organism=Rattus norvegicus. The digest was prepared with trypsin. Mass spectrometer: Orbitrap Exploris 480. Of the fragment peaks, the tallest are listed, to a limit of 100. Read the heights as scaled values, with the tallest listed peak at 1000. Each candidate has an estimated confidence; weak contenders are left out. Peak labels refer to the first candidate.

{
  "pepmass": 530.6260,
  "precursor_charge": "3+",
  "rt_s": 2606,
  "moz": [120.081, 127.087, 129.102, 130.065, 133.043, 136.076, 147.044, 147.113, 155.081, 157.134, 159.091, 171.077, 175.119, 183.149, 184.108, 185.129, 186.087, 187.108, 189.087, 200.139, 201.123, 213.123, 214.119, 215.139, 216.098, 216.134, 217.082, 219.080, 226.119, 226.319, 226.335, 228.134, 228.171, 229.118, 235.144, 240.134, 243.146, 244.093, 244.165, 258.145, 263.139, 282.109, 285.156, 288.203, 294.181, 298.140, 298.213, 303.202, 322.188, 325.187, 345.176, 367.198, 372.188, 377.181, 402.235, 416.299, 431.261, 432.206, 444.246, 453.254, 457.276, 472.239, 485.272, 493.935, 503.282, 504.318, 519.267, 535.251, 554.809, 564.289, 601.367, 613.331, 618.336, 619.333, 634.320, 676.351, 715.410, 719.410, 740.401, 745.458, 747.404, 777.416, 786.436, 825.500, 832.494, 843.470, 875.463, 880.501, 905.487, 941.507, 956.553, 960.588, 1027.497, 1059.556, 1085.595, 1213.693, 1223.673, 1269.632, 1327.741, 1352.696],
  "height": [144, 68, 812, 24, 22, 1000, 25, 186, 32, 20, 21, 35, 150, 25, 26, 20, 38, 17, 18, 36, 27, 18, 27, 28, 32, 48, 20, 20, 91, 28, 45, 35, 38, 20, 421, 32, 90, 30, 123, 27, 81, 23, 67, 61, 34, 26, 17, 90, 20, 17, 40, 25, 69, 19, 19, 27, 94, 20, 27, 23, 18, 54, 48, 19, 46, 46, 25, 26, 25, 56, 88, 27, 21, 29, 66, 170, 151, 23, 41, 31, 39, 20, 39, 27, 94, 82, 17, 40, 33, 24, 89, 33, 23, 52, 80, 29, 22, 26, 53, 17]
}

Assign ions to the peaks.
147.113 [y1 +K], 303.202 [y3 +GV], 431.261 [y4 +Q], 216.134 [y4^2], 601.367 [y6 +AV], 715.410 [y7 +N], 843.470 [y8 +Q], 956.553 [y9 +I], 1085.595 [y10 +E], 1213.693 [y11 +K], 1327.741 [y12 +N], 263.139 [b2 +YV], 377.181 [b3 +N], 634.320 [b5 +KE], 747.404 [b6 +I], 875.463 [b7 +Q], 129.102 [y1-H2O], 228.171 [y2-H2O], 235.144 [a2], 719.410 [a6], 186.087 [int NA], 200.139 [int VQ-CO], 214.119 [int VN], 228.134 [int VQ], 240.134 [int KE-H2O], 243.146 [int NK], 258.145 [int KE], 285.156 [int NAV], 372.188 [int NKE], 485.272 [int NKEI], 136.076 [imm(Y)]

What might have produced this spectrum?
YVNKEIQNAVQGVK
Certainty: 99%
Other contenders: none found

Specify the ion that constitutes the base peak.
m/z 136.076 is labelled imm(Y), which refers to the immonium ion of tyrosine.